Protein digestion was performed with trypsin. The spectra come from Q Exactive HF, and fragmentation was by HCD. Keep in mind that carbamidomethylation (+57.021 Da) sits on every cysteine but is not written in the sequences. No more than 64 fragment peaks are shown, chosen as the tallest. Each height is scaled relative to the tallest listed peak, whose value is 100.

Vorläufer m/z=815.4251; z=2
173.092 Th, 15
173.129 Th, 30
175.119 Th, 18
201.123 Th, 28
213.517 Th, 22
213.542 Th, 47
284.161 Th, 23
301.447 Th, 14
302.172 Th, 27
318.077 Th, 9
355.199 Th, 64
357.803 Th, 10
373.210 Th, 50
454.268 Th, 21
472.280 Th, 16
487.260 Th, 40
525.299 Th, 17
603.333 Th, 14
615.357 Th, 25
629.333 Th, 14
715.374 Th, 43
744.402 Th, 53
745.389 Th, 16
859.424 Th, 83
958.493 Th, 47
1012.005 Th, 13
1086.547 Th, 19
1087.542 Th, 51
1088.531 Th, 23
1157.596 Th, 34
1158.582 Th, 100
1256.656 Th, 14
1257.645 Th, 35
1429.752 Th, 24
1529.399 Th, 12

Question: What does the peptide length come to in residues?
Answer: Number of residues: 15.

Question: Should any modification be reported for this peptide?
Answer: Yes, deamidation on N9.

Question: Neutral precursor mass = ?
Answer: 1628.836 Da, the result of (m/z minus 1.00728) times 2.

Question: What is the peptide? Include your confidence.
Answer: SITAVAEVN[Deamidated]EKPNTR
Probability correct: 98%

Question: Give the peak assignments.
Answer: y1 175.119, y4 487.260, y5 615.357, y6 744.402, y7 859.424, y8 958.493, y9 1087.542, y10 1158.582, y11 1257.645, y11++ 629.333, y13 1429.752, y13++ 715.374, b2 201.123, b3 302.172, b4 373.210, b5 472.280, b3-H2O 284.161, b4-H2O 355.199, b5-H2O 454.268, b6-H2O 525.299, a2 173.129, internal TA 173.092

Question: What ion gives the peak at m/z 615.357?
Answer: Identity of m/z 615.357: y5 - the last 5 residues (KPNTR), charge 1+.

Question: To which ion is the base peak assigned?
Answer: For m/z 1158.582, the assignment is y10: the last 10 residues (AEVNEKPNTR), charge 1+.

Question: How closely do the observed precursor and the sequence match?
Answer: theoretical_mz=815.4258; error=-0.8 ppm.